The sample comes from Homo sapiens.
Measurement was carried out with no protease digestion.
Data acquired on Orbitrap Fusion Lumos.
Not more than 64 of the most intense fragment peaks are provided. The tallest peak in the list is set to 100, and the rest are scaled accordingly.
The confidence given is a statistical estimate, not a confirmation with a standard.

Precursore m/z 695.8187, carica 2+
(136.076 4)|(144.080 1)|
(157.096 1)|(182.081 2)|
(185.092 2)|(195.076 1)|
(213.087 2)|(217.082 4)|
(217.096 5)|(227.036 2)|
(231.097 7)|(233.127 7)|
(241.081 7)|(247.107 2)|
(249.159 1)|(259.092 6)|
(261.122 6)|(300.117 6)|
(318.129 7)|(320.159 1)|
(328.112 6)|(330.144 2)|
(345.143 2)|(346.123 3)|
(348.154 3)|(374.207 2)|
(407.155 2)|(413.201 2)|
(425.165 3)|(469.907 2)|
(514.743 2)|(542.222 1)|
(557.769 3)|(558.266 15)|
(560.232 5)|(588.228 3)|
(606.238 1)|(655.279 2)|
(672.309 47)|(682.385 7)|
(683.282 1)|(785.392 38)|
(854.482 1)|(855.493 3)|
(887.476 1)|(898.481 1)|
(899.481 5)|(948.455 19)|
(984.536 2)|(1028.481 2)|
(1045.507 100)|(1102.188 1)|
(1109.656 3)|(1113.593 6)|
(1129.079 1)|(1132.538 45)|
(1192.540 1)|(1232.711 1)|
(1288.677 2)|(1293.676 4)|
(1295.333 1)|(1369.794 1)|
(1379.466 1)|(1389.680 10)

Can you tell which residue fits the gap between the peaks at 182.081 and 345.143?
Taking the difference yields 163.062, in agreement with tyrosine (Y), residue mass 163.063.

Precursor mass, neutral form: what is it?
1389.623 Da, from (m/z − 1.00728) × 2.

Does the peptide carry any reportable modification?
No, nothing to report.

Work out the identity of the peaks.
182.081,y1
345.143,y2
558.266,y4
672.309,y5
785.392,y6
948.455,y7
1045.507,y8
1132.538,y9
259.092,b2
346.123,b3
606.238,b5
655.279,y5-NH3
557.769,y9-H2O^2
241.081,b2-H2O
328.112,b3-H2O
425.165,b4-H2O
588.228,b5-H2O
1028.481,b9-H2O
514.743,b9-H2O^2
231.097,a2
318.129,a3
157.096,int. SP-CO
185.092,int. SP
217.082,int. ES
233.127,int. PY-CO
261.122,int. PY
330.144,int. SPY-H2O
348.154,int. SPY
374.207,int. PYI
136.076,immonium Y

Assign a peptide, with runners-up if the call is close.
1. EESPYINGRYY (0.99)

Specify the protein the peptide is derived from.
CD166 antigen (ALCAM, Q13740), residues 460 to 470.

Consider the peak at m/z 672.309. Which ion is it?
The peak at m/z 672.309 is the ion y5, which here means the last 5 residues (NGRYY), charge 1+.

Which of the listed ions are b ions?
b2, b3 and b5.